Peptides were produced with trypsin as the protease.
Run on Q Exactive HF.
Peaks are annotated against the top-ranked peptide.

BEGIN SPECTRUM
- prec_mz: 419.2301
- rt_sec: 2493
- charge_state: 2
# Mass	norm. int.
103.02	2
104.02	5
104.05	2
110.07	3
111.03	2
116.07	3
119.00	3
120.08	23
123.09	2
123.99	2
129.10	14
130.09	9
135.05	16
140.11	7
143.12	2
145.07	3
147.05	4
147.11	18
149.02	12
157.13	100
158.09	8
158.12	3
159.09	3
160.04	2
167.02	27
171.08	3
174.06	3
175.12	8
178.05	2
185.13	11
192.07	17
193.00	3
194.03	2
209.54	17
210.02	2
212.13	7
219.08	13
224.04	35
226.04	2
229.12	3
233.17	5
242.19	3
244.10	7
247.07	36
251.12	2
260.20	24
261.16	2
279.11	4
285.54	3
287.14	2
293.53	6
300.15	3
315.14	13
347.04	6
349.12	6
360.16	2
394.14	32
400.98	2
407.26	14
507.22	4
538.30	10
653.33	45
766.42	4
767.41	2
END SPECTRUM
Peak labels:
147.11	y_1 +K
260.20	y_2 +L
407.26	y_3 +F
538.30	y_4 +M
653.33	y_5 +D
766.42	y_6 +I
185.13	b_2 +AI
300.15	b_3 +D
129.10	y_1-H2O
130.09	y_1-NH3
242.19	y_2-H2O
157.13	a_2
219.08	int. DM-CO
229.12	int. ID
233.17	int. FL-CO
247.07	int. DM
251.12	int. MF-CO
261.16	int. FL
279.11	int. MF
360.16	int. IDM
394.14	int. DMF
507.22	int. IDMF
104.05	Imm-M
120.08	Imm-F
Putative peptide: AIDMFLK [99%]
Mods: none
Elemental formula: C39H64N8O10S
Theoretical neutral mass: 836.4466 Da
Precursor mass error: -1.1 ppm
Matched intensity: 60%